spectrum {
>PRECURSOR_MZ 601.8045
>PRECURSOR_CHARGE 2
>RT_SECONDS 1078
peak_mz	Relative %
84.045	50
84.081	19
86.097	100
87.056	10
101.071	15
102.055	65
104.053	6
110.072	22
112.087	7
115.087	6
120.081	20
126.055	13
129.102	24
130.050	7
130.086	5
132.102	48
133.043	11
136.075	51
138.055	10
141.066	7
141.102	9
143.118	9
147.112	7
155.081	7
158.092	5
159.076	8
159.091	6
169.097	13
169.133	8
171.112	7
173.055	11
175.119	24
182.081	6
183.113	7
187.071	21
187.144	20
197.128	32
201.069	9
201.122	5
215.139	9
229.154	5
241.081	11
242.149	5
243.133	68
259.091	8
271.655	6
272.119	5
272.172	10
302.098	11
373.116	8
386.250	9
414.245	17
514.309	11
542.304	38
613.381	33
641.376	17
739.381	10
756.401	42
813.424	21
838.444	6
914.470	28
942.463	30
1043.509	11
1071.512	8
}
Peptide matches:
* RGSIQVDGEEL (confidence 99%)
Modifications: none
Formula: C49H83N15O20
Error: +0.5 ppm
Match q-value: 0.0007
Source protein: Basement membrane-specific heparan sulfate proteoglycan core protein (HSPG2, P98160)
Location: 4304-4314
Species: Homo sapiens
Observed mass: 1201.594 Da
Peptide ends: one end was not made by the enzyme
Fragment annotation: imm. E-18 (84.045), imm. L/I (86.097), imm. Q (101.071), imm. E (102.055), imm. R-17 (112.087), y1 (132.102), y2-18 (243.133), b5^2+ (271.655), int. DGE (302.098), a4 (386.250), b4 (414.245), a5 (514.309), b5 (542.304), a6 (613.381), b6 (641.376), b7-17 (739.381), b7 (756.401), b8 (813.424), a9 (914.470), b9 (942.463), a10 (1043.509), b10 (1071.512)

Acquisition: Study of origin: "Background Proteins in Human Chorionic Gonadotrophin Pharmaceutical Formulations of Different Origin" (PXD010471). The origin of the sample is Homo sapiens. Formulations dissolved in 50 mM TEAB, reduced with DTT, alkylated with iodoacetamide, trypsin-digested overnight; LC-MS/MS on a Q Exactive. Cleavage enzyme: trypsin. Instrument used: Q Exactive. Fragmentation used: HCD.